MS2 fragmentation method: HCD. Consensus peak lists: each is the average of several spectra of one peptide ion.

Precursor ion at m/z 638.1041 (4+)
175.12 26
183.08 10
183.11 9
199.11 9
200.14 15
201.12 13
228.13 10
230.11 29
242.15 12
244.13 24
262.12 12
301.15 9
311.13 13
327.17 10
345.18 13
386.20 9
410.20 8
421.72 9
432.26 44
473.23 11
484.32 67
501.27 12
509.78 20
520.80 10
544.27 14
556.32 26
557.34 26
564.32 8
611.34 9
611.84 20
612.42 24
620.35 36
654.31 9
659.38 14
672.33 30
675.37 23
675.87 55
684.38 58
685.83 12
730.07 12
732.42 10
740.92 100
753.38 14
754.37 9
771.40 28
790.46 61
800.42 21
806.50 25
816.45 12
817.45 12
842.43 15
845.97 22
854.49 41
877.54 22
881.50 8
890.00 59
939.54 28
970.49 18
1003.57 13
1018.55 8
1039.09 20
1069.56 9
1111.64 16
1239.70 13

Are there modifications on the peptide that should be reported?
Yes, as follows: carbamidomethylation on H18.

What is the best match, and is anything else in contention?
  SGVTQAQVAQVLQQAYAH[+57.0215]KPLVR (0.98)

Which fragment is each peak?
y12^2	740.92
y4	484.32
y13^2	790.46
y15^2	890.00
y11^2	684.38
y11-17^2	675.87
y14^2	854.49
y10^2	620.35
b7	672.33
internal TQ	230.11
y16^2	939.54
b8	771.40
y9^2	556.32
y1	175.12
y6	806.50
b3	244.13
y5	612.42
y14-17^2	845.97
y7	877.54
y10-17^2	611.84
y18^2	1039.09
b10	970.49
y9	1111.64
b9	842.43
internal QV-28	200.14
b8-18	753.38
b6	544.27
b4	345.18
internal VT	201.12
y10	1239.70
y17^2	1003.57
internal LQ	242.15
b5	473.23
b4-18	327.17
y8^2	520.80
internal QV	228.13
internal VT-18	183.11
internal GVTQ	386.20
internal TQA	301.15
b8-17	754.37
b11	1069.56
y15-17^2	881.50

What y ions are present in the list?
y1, y4, y5, y6, y7, y8, y9, y10, y11, y12, y13, y14, y15, y16, y17 and y18.

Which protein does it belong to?
N-acetyl-gamma-glutamyl-phosphate reductase (argC, P11446), residues 249 to 271.

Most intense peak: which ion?
The signal at m/z 740.92 corresponds to y12^2, namely the last 12 residues (LQQAYAHKPLVR), charge 2+.